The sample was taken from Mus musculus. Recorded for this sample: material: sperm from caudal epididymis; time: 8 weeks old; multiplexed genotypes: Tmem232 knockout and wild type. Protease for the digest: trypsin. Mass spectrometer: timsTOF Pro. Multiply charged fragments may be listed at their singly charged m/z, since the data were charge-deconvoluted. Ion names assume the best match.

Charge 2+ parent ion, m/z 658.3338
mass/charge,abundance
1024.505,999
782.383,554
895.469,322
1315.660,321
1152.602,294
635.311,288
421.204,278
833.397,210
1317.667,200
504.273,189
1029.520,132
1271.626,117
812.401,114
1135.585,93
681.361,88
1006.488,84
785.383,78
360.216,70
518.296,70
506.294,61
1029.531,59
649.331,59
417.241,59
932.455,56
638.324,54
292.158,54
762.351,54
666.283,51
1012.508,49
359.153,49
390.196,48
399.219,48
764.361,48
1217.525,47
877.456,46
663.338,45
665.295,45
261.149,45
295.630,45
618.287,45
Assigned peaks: 360.216: y3; 417.241: y4; 504.273: y5; 635.311: y6; 782.383: y7; 895.469: y8; 1024.505: y9; 1152.602: y10; 292.158: b2; 421.204: b3; 681.361: b5; 812.401: b6; 618.287: y6-NH3; 764.361: y7-H2O; 877.456: y8-H2O; 1006.488: y9-H2O; 1135.585: y10-NH3; 663.338: b5-H2O; 649.331: parent-H2O 2+; 1315.660: parent; 518.296: internal KELF
Putative peptide: YKELFMSGVNK
Conf.: 0.99
Mods: none | Molecular formula: C60H94N14O17S | Precursor error: -8.5 ppm | Matched intensity: 74% | Backbone bonds with an ion: 8 of 10 | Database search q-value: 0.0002 | Protein: ADP/ATP translocase 4 (Slc25a31, Q3V132) | Residues: 108-118 | Observed mass: 1314.653 Da | Stretches of unproven order: V9-K11